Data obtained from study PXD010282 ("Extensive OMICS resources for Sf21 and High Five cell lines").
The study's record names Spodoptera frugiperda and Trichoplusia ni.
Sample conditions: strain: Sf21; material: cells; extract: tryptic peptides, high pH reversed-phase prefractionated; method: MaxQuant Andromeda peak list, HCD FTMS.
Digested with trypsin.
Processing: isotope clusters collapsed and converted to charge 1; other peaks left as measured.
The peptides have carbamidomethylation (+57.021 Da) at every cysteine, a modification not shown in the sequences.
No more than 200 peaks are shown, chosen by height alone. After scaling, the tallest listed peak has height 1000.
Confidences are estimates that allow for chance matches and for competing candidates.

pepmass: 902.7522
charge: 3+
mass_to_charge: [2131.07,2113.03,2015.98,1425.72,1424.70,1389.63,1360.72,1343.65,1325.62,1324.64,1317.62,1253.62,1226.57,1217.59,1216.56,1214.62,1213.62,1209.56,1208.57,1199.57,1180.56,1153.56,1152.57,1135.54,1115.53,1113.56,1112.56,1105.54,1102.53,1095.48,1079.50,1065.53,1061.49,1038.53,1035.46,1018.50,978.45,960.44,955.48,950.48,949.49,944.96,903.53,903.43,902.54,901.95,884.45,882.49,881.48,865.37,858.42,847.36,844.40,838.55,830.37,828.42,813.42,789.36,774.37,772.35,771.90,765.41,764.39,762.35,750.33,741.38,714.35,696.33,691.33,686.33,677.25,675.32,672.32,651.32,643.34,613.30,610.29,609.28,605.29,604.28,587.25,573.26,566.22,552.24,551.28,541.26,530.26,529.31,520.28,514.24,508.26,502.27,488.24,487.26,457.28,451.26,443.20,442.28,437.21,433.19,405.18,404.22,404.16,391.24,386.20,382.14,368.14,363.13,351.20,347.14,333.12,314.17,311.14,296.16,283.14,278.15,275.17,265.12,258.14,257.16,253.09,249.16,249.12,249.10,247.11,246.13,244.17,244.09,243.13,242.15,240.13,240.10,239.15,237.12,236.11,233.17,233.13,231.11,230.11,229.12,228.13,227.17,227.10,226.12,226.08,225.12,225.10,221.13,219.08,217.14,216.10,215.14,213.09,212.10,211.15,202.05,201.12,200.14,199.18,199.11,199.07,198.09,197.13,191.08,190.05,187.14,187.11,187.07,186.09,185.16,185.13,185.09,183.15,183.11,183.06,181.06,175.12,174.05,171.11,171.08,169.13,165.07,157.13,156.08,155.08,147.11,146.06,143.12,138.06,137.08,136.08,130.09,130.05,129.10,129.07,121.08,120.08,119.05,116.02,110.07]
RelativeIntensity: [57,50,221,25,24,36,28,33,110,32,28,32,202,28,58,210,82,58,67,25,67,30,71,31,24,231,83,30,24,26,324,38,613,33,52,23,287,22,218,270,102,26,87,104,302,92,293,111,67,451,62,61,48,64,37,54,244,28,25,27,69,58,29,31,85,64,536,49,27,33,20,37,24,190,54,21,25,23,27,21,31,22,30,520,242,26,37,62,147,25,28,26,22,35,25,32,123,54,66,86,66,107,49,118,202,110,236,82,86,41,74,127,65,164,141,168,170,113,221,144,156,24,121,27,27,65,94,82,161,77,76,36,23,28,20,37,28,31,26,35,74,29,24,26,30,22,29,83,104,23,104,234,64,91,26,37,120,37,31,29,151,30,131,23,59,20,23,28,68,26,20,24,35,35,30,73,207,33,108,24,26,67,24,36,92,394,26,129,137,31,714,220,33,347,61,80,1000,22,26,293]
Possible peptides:
* AVEHDPTDITFYTNM[Oxidation]AAVYFEQK (near certain)
Mass error: +1.0 ppm
Cleavages seen: 18 of 22
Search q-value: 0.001
Measured neutral mass: 2705.235 Da
Order not fixed by the main ion series: A1-V2, E3-H4, P6-D8
Peak assignments: imm. H (110.07), imm. F (120.08), imm. F isotope (121.08), y1-H2O (129.10), y1-NH3 (130.09), imm. Y (136.08), imm. Y isotope (137.08), a2 (143.12), y1 (147.11), b2 (171.11), DP-CO internal (185.09), IT-CO internal (187.14), M[Oxidation]A-CO internal (191.08), IT-H2O internal (197.13), TN-H2O internal (198.09), PT internal (199.11), VE-CO internal (201.12), DP internal (213.09), IT internal (215.14), TN internal (216.10), M[Oxidation]A internal (219.08), TF-CO internal (221.13), HD-CO internal (225.10), VE internal (229.12), TF-H2O internal (231.11), YT-CO internal (237.12), AAV internal (242.15), YT-H2O internal (247.11), TF internal (249.12), HD internal (253.09), y2-H2O (257.16), y2-NH3 (258.14), YT internal (265.12), y2 (275.17), FY-CO internal (283.14), FY internal (311.14), NM[Oxidation]A internal (333.12), EHD internal (382.14), y3-H2O (386.20), NM[Oxidation]AA internal (404.16), y3 (404.22), FEQ internal (405.18), b8 2+ (433.19), b4 (437.21), y4 (551.28), b5 (552.24), y5-H2O (696.33), y5 (714.35), y6 (813.42), b8-H2O (847.36), b8 (865.37), y7 (884.45), y8 (955.48), b9-H2O (960.44), b9 (978.45), y9-CH4SO (1038.53), b10-H2O (1061.49), b10 (1079.50), y9 (1102.53), y10-CH4SO (1152.57), b11-H2O (1208.57), y10 (1216.56), b11 (1226.57), y11-CH4SO (1253.62), y11 (1317.62), b12 (1389.63)